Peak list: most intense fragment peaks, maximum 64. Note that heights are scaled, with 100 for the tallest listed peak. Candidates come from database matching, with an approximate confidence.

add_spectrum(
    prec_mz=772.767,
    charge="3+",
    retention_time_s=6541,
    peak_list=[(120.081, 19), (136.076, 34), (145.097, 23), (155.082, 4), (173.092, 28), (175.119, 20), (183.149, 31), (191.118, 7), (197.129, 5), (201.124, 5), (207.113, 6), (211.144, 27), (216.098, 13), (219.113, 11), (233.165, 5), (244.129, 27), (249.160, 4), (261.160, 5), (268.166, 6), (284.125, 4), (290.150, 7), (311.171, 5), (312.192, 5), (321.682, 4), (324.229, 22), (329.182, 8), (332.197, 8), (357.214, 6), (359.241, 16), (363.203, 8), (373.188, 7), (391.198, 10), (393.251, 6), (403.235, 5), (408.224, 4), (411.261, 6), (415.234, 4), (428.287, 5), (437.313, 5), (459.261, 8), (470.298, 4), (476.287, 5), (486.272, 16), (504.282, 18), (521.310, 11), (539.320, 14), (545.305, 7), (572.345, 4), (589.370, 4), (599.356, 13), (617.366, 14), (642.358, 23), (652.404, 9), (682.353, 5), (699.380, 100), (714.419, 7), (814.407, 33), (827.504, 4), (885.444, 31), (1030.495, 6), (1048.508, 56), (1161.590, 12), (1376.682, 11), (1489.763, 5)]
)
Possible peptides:
* TAAFLLPILSQIYADGPGEALR 90%
Modifications: none
Explained intensity: 91%
Source protein: ATP-dependent RNA helicase DDX3X (Ddx3x, Q62167)
Position in protein: 231-252
Marked peaks:
120.081,imm. F
136.076,imm. Y
145.097,a2
155.082,b2-H2O
173.092,b2
175.119,y1
183.149,int(LP-CO)
191.118,int(AF-CO)
201.124,int(LS)
211.144,int(LP)
216.098,int(SQ)
219.113,int(AF)
233.165,int(FL-CO)
244.129,b3
261.160,int(FL)
284.125,int(PGE)
290.150,int(AAF)
311.171,int(LSQ-H2O)
321.682,y6 2+
324.229,int(LLP)
329.182,int(LSQ)
332.197,int(AFL)
359.241,y3
363.203,a4
373.188,b4-H2O
391.198,b4
403.235,int(AAFL)
411.261,int(PILS)
437.313,int(LLPI)
476.287,a5
486.272,b5-H2O
504.282,b5
539.320,int(PILSQ)
545.305,y5
589.370,a6
599.356,b6-H2O
617.366,b6
642.358,y6
652.404,int(PILSQI)
682.353,y7-NH3
699.380,y7
714.419,b7
814.407,y8
827.504,b8
885.444,y9
1030.495,y10-H2O
1048.508,y10
1161.590,y11
1376.682,y13
1489.763,y14

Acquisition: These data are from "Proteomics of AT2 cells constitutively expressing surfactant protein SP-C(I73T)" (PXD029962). Biological source: Mus musculus. The proteins underwent trypsin digestion. Acquired on Q Exactive HF with HCD.